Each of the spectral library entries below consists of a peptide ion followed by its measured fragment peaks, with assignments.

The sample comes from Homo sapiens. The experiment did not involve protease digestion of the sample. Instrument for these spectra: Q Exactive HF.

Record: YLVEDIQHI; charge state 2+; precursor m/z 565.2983
(84.0817 27)|(86.0973 73) (imm(L/I))|(89.0605 6)|(110.0719 11) (imm(H))|(120.0814 8)|(128.1738 6)|(129.1026 49)|(131.1068 6)|(133.0865 9)|(136.0761 100) (imm(Y))
(159.1138 7)|(173.1287 7)|(177.5257 7)|(183.1498 11)|(184.0738 13)|(194.1673 7)|(211.1450 13)|(249.1604 79) (a2)|(269.1620 43) (y2)|(277.1552 49) (b2)
(305.4709 9)|(316.6717 7)|(356.9547 8)|(625.3282 16) (y5)|(736.3652 12) (y6-H2O)|(754.3730 40) (y6)|(807.4265 20)|(853.4438 67) (y7)|(861.8868 13)
How sure: very strong

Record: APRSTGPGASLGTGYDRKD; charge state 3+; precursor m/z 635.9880
(136.0762 3) (imm(Y))|(142.0867 2)|(147.1407 1)|(150.0586 2)|(173.1290 7) (int SL-CO)|(182.0813 2)|(182.9646 1)|(185.1287 2)|(201.1239 8) (int SL)|(208.5445 11)
(235.1443 2)|(281.1511 1)|(301.7040 1)|(327.1721 1)|(334.1798 1) (b7(2+))|(341.1833 2)|(348.6945 2)|(397.2024 3)|(407.1563 3)|(418.2417 8) (y3)
(419.2135 2)|(427.7027 3) (y7(2+))|(429.2282 3)|(433.2215 2)|(456.7192 2)|(474.2505 3)|(484.2696 2)|(485.7772 3)|(491.2584 2)|(493.7887 2)
(517.7761 2) (b12-H2O(2+))|(532.7868 2)|(533.2707 3) (y4)|(549.1759 3)|(554.8450 2)|(556.7759 2)|(558.1777 2)|(570.3016 7) (b6)|(609.3847 3)|(619.2678 2)
(630.6512 2)|(652.6271 2)|(696.3304 4) (y5)|(724.3754 19) (b8)|(753.3525 26) (y6)|(767.4217 8) (a9)|(778.3843 9) (b9-NH3)|(793.3961 2)|(795.4128 45) (b9)|(854.4024 15) (y7)
(864.4327 46) (b10-H2O)|(875.4096 2)|(882.4448 49) (b10)|(893.4108 22) (y8-H2O)|(911.4233 100) (y8)|(967.5330 5) (a11)|(995.5313 2) (b11)|(1024.5060 19) (y9)|(1103.0824 2)|(1111.5453 5) (y10)
(1654.3179 2)|(1887.9231 25)|(1905.9380 79) (prec)|(1907.3218 3)
How sure: very strong